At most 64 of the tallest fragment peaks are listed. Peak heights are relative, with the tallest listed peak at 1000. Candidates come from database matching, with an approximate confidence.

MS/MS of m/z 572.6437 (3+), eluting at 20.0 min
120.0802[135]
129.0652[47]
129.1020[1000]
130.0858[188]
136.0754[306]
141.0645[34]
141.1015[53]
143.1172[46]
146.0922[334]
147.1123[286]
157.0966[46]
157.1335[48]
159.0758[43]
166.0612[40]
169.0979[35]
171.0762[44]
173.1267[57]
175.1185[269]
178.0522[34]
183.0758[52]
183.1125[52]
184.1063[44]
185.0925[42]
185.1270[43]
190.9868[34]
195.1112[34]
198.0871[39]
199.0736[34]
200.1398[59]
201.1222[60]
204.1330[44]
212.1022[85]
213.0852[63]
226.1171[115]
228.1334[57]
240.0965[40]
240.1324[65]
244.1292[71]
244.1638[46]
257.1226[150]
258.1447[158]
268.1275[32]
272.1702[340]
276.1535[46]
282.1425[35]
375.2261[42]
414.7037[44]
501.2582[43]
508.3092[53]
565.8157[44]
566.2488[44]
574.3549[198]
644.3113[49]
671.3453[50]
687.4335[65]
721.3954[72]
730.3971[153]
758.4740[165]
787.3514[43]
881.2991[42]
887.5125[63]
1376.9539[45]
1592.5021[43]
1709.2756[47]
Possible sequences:
1. [Carbamidomethyl]-AQETVDKEAIAKVEK (prob. 0.85)
Molecular formula: C73H126N20O27
Calculated monoisotopic mass: 1714.9101 Da
Mass error: -0.5 ppm
Matched intensity: 46%
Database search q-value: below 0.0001
Protein's organism: Phaeodactylum tricornutum
Measured neutral mass: 1714.909 Da
Order not shown by the fragments: E3-V5, A11-K12
Peak annotations:
- b(1)+, 129.0652
- y(1)-H2O+, 129.1020
- y(1)-NH3+, 130.0858
- y(1)+, 147.1123
- b(2)-NH3+, 240.0965
- b(2)+, 257.1226
- y(2)-H2O+, 258.1447
- y(2)+, 276.1535
- y(3)+, 375.2261
- y(9)++, 508.3092
- y(10)++, 565.8157
- y(5)+, 574.3549
- b(12)++, 671.3453
- y(6)+, 687.4335
- y(13)-H2O++, 721.3954
- y(13)++, 730.3971
- y(7)+, 758.4740
- y(8)+, 887.5125

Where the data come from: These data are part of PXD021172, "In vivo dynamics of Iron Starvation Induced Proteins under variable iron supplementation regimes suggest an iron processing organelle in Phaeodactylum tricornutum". The sample was obtained from Phaeodactylum tricornutum. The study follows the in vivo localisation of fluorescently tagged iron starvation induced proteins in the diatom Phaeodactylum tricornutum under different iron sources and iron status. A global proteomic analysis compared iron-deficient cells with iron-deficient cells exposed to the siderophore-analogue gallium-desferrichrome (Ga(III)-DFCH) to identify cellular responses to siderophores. Conditions of this sample: material: cells. Digestion protease: trypsin. Acquisition was done on Q Exactive Plus.